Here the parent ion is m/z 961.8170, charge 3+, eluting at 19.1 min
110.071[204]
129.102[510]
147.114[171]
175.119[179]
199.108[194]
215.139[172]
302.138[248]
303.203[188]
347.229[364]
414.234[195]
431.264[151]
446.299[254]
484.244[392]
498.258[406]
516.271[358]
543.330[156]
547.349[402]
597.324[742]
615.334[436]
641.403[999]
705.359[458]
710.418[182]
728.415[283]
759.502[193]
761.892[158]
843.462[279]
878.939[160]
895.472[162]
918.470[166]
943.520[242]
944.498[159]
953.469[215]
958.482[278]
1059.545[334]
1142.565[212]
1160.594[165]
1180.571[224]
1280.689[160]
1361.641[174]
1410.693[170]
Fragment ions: 147.114 = y1 | 303.203 = y3 | 431.264 = y4 | 641.403 = y6 | 843.462 = y8 | 958.482 = y9 | 1059.545 = y10 | 1160.594 = y11 | 1361.641 = y13 | 895.472 = b8 | 1280.689 = b13 | 705.359 = b14²⁺ | 761.892 = b15²⁺ | 129.102 = y1-H2O | 414.234 = y4-NH3 | 1142.565 = y11-H2O | 110.071 = imm(H)
Putative peptide: TKAESLHQGLSGAELSNTTDSDPIQGVK (90%)
Formula: C120H199N35O47
Theoretical neutral mass: 2882.4258 Da
Explained intensity: 43%
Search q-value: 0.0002
Protein: peptidase Do (VC_0566, Q9KUF5)
Protein's organism: Vibrio cholerae
Precursor neutral mass: 2882.429 Da
Order not shown by the fragments: T1-Q8, G9-A13, S16-N17, S21-D22, P23-I24, G26-V27

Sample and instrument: Organism of origin: Vibrio cholerae O1 biovar El Tor str. N16961. Conditions of this sample: strain: N16961; material: membrane fraction; fraction: gel band 10. Protease used: trypsin. Instrument = Orbitrap Fusion Lumos.